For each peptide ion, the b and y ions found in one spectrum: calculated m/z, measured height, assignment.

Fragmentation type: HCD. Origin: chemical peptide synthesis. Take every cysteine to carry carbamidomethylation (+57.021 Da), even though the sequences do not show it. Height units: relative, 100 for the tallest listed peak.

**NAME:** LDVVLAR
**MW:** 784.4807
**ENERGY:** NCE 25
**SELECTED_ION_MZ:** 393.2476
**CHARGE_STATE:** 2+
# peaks
175.119:10 <y1>
229.118:48 <b2>
246.156:9 <y2>
279.192:4 <y5²⁺>
328.187:14 <b3>
359.240:60 <y3>
427.255:2 <b4>
458.309:89 <y4>
557.377:100 <y5>
672.404:71 <y6>

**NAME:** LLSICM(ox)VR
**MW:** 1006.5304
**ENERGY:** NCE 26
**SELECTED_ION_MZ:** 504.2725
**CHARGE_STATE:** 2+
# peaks
175.119:2 <y1>
227.175:28 <b2>
274.187:1 <y2>
291.130:2 <y4²⁺>
314.207:6 <b3>
347.672:3 <y5²⁺>
391.188:7 <y6²⁺>
421.223:2 <y3>
447.730:6 <y7²⁺>
581.253:28 <y4>
694.337:13 <y5>
781.370:100 <y6>
894.454:7 <y7>

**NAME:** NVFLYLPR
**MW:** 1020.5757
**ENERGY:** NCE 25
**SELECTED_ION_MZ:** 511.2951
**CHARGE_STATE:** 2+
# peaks
214.119:37 <b2>
272.172:6 <y2>
361.187:19 <b3>
385.256:8 <y3>
404.739:4 <y6²⁺>
474.271:3 <b4>
548.319:34 <y4>
661.403:30 <y5>
808.472:100 <y6>

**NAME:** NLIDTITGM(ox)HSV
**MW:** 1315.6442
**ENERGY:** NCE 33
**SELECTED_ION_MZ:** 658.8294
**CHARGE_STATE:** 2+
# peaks
205.118:3 <y2>
228.134:100 <b2>
341.218:42 <b3>
342.177:42 <y3>
431.210:4 <y8²⁺>
456.245:3 <b4>
489.213:6 <y4>
546.234:26 <y5>
557.293:4 <b5>
647.282:50 <y6>
760.366:15 <y7>
861.413:25 <y8>
976.440:58 <y9>
1089.525:39 <y10>

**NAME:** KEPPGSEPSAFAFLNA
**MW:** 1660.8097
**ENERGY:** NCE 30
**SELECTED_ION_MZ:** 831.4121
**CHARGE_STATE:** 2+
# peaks
204.098:80 <y2>
258.145:12 <b2>
317.182:27 <y3>
355.198:5 <b3>
452.250:2 <b4>
464.250:9 <y4>
490.738:11 <b10²⁺>
509.272:3 <b5>
535.287:6 <y5>
564.272:42 <b11²⁺>
596.304:10 <b6>
599.791:100 <b12²⁺>
673.325:70 <b13²⁺>
725.346:34 <b7>
729.867:26 <b14²⁺>
786.888:6 <b15²⁺>
822.399:4 <b8>
909.431:4 <b9>
937.478:7 <y9>
980.468:32 <b10>
1127.537:26 <b11>
1198.574:73 <b12>
1345.642:36 <b13>
1404.679:4 <y14>
1458.726:10 <b14>

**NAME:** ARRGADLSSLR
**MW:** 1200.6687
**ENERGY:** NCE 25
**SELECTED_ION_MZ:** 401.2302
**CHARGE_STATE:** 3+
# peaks
175.119:14 <y1>
192.627:3 <b3²⁺>
231.637:2 <y4²⁺>
256.656:1 <b5²⁺>
288.203:3 <y2>
314.170:100 <b6²⁺>
370.712:2 <b7²⁺>
375.235:10 <y3>
414.228:2 <b8²⁺>
457.744:17 <b9²⁺>
462.267:27 <y4>
487.773:3 <y9²⁺>
514.286:15 <b10²⁺>
575.351:48 <y5>
690.378:2 <y6>